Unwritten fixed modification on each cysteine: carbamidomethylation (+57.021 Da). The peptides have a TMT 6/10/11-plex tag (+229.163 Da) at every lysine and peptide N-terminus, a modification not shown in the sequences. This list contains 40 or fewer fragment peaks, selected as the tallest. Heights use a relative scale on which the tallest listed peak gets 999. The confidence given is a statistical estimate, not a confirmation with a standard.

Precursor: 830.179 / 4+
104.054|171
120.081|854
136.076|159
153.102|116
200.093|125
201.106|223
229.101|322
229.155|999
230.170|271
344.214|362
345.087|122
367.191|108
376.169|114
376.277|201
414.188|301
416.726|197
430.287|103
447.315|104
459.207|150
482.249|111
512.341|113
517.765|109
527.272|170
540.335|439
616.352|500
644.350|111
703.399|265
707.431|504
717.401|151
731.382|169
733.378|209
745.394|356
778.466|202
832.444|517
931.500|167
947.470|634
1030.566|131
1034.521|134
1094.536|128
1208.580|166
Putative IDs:
* M[Oxidation]GVEAVMALLEGTPDTPACVVSLSGNQAVR (confidence 0.60)
Observed mass: 3316.687 Da
Marked peaks:
| m/z | ion |
|---|---|
| 104.054 | imm. M |
| 230.170 | tag ion |
| 644.350 | y6 |
| 731.382 | y7 |
| 733.378 | b5 |
| 832.444 | b6 |
| 931.500 | y9 |
| 1030.566 | y10 |
| 1034.521 | b8 |

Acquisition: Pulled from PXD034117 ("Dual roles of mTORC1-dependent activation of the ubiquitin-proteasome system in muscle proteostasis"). organism=Mus musculus. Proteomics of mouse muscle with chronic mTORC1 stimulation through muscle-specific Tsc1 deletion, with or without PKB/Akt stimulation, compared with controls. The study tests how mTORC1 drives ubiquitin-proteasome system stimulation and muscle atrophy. The sample: material: skeletal muscle. Digestion enzyme: trypsin. These spectra were measured on Q Exactive HF.